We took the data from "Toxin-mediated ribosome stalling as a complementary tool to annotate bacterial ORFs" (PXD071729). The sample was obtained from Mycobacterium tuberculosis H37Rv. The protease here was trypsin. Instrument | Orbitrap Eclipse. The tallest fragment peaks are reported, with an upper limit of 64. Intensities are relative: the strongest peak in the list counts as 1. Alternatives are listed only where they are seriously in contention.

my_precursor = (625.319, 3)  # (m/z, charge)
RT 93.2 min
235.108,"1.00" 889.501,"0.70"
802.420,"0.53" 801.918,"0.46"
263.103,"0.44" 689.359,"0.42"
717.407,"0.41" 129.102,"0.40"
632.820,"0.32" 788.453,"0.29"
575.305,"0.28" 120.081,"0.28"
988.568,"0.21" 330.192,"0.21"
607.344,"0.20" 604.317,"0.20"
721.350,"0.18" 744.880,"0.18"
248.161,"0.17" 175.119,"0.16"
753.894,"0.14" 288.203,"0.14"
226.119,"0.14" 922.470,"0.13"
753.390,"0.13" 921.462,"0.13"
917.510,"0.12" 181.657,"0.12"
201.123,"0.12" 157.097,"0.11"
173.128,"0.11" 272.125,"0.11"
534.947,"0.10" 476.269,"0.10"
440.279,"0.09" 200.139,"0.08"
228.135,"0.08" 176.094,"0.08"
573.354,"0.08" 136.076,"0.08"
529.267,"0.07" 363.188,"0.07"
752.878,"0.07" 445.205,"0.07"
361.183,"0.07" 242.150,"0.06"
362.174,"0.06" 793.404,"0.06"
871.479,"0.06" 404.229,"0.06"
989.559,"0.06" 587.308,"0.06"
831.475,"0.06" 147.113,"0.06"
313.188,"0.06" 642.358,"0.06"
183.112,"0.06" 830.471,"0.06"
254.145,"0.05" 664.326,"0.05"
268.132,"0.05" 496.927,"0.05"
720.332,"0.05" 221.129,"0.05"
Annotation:
120.08: F immonium
129.10: a2
157.10: b2
175.12: y1
272.13: b3
534.95: y13+++
573.35: y4
575.31: y9++
632.82: y10++
689.36: y11++
744.88: y12-NH3++
753.39: y12++
753.89: y12++ isotope
793.40: y13-NH3++
801.92: y13++
802.42: y13++ isotope
Match: GVDPQIDFSNIDEIRR (0.99)
Monoisotopic mass: 1872.9330 Da
Residues the ladder does not order: G1-V2, F8-D12, E13-R15
Further peaks fit a co-eluting peptide: DFVTALQLDTK, charge 2, m/z 625.84; its peaks: y1 147.11, y2 248.16, b2 263.10, b3 362.17, y3 363.19, y4 476.27, y7 788.45, y8 889.50, y9 988.57